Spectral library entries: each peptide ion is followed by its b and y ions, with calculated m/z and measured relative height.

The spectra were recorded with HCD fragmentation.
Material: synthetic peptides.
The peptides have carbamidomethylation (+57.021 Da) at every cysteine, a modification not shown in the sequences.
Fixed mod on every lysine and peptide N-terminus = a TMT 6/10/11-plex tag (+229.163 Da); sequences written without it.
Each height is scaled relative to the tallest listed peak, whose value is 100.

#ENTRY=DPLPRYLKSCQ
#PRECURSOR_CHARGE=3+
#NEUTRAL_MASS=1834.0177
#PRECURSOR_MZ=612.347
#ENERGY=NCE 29
#peak_mz | relative abundance | assignment
147.076 | 4 | y1
307.107 | 2 | y2
345.197 | 95 | b1
394.139 | 2 | y3
404.748 | 5 | b5^2
442.250 | 3 | b2
555.334 | 10 | b3
640.853 | 6 | y8^2
745.921 | 100 | y10^2
751.397 | 3 | y4
864.481 | 2 | y5
1027.544 | 2 | y6

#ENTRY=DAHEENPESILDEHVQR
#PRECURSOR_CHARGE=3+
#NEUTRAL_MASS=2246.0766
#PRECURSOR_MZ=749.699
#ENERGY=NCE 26
#peak_mz | relative abundance | assignment
175.119 | 14 | y1
277.150 | 7 | b3^2
303.178 | 15 | y2
334.677 | 4 | y5^2
341.672 | 13 | b4^2
345.197 | 7 | b1
392.191 | 11 | y6^2
402.246 | 9 | y3
406.193 | 29 | b5^2
416.234 | 4 | b2
448.733 | 8 | y7^2
463.214 | 100 | b6^2
511.741 | 23 | b7^2
539.305 | 18 | y4
548.791 | 10 | y9^2
553.293 | 14 | b3
576.262 | 68 | b8^2
619.778 | 51 | b9^2
661.839 | 69 | y11^2
668.347 | 28 | y5
676.320 | 9 | b10^2
682.336 | 16 | b4
718.860 | 14 | y12^2
732.862 | 9 | b11^2
783.374 | 65 | y6
790.375 | 20 | b12^2
811.378 | 25 | b5
854.897 | 9 | b13^2
896.458 | 68 | y7
923.426 | 13 | b14^2
925.421 | 62 | b6
951.951 | 3 | y16^2
972.960 | 10 | b15^2
1009.543 | 25 | y8
1036.990 | 12 | b16^2
1096.575 | 53 | y9
1151.517 | 4 | b8
1225.617 | 10 | y10
1322.670 | 33 | y11
1436.713 | 6 | y12

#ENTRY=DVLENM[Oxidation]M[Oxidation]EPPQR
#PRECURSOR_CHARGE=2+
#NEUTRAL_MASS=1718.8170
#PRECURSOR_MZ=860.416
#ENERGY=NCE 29
#peak_mz | relative abundance | assignment
175.119 | 11 | y1
345.197 | 33 | b1
444.266 | 22 | b2
497.283 | 100 | y4
557.350 | 17 | b3
686.392 | 17 | b4
800.435 | 11 | b5
1223.549 | 11 | b8

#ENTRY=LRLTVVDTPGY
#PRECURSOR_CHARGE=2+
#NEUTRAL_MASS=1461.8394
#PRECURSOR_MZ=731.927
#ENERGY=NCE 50
#peak_mz | relative abundance | assignment
182.081 | 31 | y1
239.103 | 34 | y2
336.155 | 46 | y3
343.254 | 100 | b1
406.781 | 17 | b5^2
437.203 | 1 | y4
456.316 | 14 | b6^2
499.355 | 39 | b2
513.829 | 37 | b7^2
612.439 | 10 | b3
713.487 | 28 | b4
812.556 | 23 | b5
911.624 | 14 | b6
1026.651 | 51 | b7